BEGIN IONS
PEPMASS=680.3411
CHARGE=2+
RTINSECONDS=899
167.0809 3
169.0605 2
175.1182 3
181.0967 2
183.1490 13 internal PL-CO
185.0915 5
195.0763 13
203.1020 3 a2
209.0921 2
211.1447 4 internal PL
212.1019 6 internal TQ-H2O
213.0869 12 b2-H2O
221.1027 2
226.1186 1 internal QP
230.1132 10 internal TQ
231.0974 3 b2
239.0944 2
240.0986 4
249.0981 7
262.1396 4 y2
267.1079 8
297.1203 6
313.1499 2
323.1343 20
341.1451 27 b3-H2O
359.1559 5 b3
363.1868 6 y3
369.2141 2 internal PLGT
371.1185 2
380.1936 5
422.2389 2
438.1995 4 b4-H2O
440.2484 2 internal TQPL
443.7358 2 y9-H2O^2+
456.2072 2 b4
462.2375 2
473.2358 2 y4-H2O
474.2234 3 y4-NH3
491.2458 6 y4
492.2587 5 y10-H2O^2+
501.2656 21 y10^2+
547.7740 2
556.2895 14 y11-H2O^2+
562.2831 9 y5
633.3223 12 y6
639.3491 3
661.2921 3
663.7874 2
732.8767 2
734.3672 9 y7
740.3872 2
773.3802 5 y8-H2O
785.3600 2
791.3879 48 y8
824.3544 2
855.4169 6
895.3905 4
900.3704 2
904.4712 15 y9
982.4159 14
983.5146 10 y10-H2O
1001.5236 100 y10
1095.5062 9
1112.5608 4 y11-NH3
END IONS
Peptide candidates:
- ETQPLGTAAQTDK: 99%
Mods: none; Calculated mass: 1358.6678 Da; Intensity explained: 72%; Bond coverage: 10 of 12; Neutral mass: 1358.668 Da; Order taken from the database: E1-T2, D12-K13
Probable co-eluting peptide: EHISAYGEGNER, charge 2, m/z 681.30; its peaks: y1 at 175.1182; b2 at 267.1079; b3 at 380.1936; y6 at 661.2921; y7 at 824.3544; y8 at 895.3905; y9 at 982.4159; y10 at 1095.5062

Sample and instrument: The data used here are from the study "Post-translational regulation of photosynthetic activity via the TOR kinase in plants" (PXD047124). Sample origin: Nicotiana benthamiana. Conditions of this sample: material: leaf; treatment: biotin labelling; time: 2 h; extract: streptavidin enrichment of biotinylated proteins. Digested with trypsin. Mass spectrometer Q Exactive, fragmentation HCD.